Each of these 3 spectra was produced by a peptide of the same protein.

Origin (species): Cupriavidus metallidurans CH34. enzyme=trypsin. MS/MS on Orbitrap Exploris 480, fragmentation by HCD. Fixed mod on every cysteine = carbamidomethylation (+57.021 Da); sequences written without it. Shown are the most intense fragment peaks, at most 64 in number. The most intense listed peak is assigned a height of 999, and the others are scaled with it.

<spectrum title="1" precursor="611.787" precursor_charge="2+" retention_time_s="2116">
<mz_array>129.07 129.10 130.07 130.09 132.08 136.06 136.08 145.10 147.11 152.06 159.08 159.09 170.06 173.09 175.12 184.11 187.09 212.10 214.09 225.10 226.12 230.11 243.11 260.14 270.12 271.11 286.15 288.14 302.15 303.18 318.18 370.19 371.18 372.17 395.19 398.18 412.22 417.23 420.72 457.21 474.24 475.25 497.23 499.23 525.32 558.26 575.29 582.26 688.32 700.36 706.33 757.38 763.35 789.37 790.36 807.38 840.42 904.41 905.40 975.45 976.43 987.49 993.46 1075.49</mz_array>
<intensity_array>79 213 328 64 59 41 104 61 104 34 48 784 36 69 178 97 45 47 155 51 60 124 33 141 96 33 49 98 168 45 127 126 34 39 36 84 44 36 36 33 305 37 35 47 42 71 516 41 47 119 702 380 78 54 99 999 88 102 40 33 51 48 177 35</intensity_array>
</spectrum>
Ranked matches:
1) AGTWTMTGNQR [0.99]
Annotated peaks: 175.12 is y1 | 303.18 is y2 | 474.24 is y4 | 575.29 is y5 | 706.33 is y6 | 807.38 is y7 | 993.46 is y8 | 497.23 is y8²⁺ | 129.07 is b2 | 230.11 is b3 | 286.15 is y2-NH3 | 457.21 is y4-NH3 | 558.26 is y5-NH3 | 688.32 is y6-H2O | 789.37 is y7-H2O | 790.36 is y7-NH3 | 395.19 is y7-H2O²⁺ | 975.45 is y8-H2O | 976.43 is y8-NH3 | 212.10 is b3-H2O | 398.18 is b4-H2O | 499.23 is b5-H2O | 159.08 is internal GT | 243.11 is internal NQ | 260.14 is internal TW-CO | 270.12 is internal TW-H2O | 288.14 is internal TW | 159.09 is W immonium

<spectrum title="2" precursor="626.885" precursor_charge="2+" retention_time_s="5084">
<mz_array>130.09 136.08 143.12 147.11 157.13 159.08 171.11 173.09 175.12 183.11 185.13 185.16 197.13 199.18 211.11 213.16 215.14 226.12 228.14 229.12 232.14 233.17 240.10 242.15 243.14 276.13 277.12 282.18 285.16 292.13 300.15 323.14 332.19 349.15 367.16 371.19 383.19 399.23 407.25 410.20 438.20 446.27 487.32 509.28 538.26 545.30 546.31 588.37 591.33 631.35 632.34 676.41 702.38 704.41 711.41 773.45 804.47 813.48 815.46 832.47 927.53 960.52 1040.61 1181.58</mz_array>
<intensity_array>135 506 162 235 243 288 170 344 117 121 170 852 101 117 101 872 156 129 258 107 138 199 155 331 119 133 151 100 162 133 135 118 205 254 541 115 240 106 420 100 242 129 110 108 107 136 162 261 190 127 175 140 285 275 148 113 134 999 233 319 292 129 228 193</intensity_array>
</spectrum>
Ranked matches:
1) VLLNPQTGLGIK [0.99]
Annotated peaks: 147.11 is y1 | 487.32 is y5 | 588.37 is y6 | 813.48 is y8 | 407.25 is y8²⁺ | 927.53 is y9 | 1040.61 is y10 | 213.16 is b2 | 130.09 is y1-NH3 | 185.16 is a2 | 228.14 is internal GLG

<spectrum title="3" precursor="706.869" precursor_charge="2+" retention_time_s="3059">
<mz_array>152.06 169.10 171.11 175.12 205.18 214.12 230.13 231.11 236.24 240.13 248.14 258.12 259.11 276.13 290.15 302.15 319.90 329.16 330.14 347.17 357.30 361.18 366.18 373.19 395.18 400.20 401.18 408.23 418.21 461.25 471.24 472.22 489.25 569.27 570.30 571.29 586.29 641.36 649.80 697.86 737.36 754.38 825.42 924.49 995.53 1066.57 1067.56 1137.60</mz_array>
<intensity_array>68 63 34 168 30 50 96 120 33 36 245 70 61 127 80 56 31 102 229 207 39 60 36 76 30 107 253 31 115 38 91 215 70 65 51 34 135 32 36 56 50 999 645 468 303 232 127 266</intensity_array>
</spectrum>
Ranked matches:
1) QFAAAVAPAPAAGDR [0.99]
Annotated peaks: 175.12 is y1 | 586.29 is y6 | 754.38 is y8 | 825.42 is y9 | 1137.60 is y13 | 276.13 is b2 | 347.17 is b3 | 418.21 is b4 | 489.25 is b5 | 924.49 is b10 | 995.53 is b11 | 1066.57 is b12 | 569.27 is y6-NH3 | 737.36 is y8-NH3 | 258.12 is b2-H2O | 259.11 is b2-NH3 | 329.16 is b3-H2O | 330.14 is b3-NH3 | 400.20 is b4-H2O | 401.18 is b4-NH3 | 471.24 is b5-H2O | 472.22 is b5-NH3 | 570.30 is b6-H2O | 248.14 is a2 | 461.25 is a5 | 697.86 is p-H2O²⁺ | 169.10 is internal AP | 171.11 is internal AV | 214.12 is internal AAA | 240.13 is internal APA | 290.15 is internal FAA | 361.18 is internal FAAA | 408.23 is internal PAPAA

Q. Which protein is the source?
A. Carboxypeptidase regulatory-like domain-containing protein (Rmet_1402, Q1LNJ1).

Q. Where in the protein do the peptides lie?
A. AGTWTMTGNQR (368-378), VLLNPQTGLGIK (410-421), QFAAAVAPAPAAGDR (616-630).

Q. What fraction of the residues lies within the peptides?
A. In residues: 38 of 698, or 5%.